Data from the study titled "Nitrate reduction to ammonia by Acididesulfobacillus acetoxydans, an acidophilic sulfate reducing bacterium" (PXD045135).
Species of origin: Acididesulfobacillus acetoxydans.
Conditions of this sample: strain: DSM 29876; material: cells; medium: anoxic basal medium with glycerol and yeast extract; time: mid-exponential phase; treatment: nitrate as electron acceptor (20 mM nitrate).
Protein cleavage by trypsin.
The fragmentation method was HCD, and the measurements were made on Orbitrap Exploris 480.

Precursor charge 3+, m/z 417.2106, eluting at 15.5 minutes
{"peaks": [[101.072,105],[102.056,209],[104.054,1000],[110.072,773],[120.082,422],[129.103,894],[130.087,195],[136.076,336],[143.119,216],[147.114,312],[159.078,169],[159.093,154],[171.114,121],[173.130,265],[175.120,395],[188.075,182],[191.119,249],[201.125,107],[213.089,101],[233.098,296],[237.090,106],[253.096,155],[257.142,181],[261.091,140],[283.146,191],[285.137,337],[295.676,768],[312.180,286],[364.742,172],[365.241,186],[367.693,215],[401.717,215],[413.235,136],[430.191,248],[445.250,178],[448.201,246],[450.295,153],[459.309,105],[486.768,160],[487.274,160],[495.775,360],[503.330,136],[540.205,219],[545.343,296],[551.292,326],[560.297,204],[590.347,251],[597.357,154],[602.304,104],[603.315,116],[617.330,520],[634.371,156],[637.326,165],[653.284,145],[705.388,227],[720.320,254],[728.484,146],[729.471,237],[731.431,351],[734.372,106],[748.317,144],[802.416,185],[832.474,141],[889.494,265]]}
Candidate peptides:
* HFYPDTRWK (confidence 95%)
PTMs: none
Formula: C60H80N16O14
Explained intensity: 33%
Bond coverage: 4 of 8
Source protein: Nitrate reductase (DEACI_2562, A0A8S0WZB7)
Position in protein: 537-545
Organism: Acididesulfobacillus acetoxydans
Precursor neutral mass: 1248.610 Da
Stretches of unproven order: H1-F2, P4-D5, T6-W8
Labelled peaks: 129.103 (y1-18), 110.072 (Imm-H), 295.676 (y4(2+)), 120.082 (Imm-F), 285.137 (b2), 136.076 (Imm-Y), 147.114 (y1), 590.347 (y4), 430.191 (b3-18), 448.201 (b3), 401.717 (y6(2+)), 130.087 (y1-17), 257.142 (a2), 159.093 (Imm-W)